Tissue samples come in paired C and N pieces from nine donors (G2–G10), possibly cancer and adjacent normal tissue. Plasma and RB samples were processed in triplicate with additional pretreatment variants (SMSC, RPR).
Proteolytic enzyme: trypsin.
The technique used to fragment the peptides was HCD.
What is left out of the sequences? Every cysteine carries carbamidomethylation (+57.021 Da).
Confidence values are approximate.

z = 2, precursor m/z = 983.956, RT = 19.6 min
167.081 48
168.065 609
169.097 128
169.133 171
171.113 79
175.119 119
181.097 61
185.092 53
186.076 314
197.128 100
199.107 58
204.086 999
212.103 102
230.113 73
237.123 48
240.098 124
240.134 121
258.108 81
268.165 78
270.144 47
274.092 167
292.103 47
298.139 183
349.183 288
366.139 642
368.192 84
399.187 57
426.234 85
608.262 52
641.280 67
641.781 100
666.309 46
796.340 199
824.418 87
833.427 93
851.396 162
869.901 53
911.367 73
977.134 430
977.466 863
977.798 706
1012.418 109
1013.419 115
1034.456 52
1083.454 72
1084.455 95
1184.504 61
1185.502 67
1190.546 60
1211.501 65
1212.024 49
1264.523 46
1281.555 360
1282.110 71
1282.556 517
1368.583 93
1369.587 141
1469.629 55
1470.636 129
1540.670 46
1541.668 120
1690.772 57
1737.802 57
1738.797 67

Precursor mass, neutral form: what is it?
It is 1965.897 Da, since (m/z − 1.00728) × 2 gives that value.

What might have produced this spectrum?
ETPVATSPTATDSTSGDSSR [0.90]

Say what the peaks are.
- 175.12: y1
- 349.18: y3
- 608.26: y6
- 641.28: y13^2
- 641.78: y13^2 iso1
- 796.34: y8
- 911.37: y9
- 1012.42: y10
- 1013.42: y10 iso1
- 1083.45: y11
- 1084.46: y11 iso1
- 1184.50: y12
- 1185.50: y12 iso1
- 1264.52: y13-17
- 1281.56: y13
- 1282.56: y13 iso1
- 1368.58: y14
- 1369.59: y14 iso1
- 1469.63: y15
- 1540.67: y16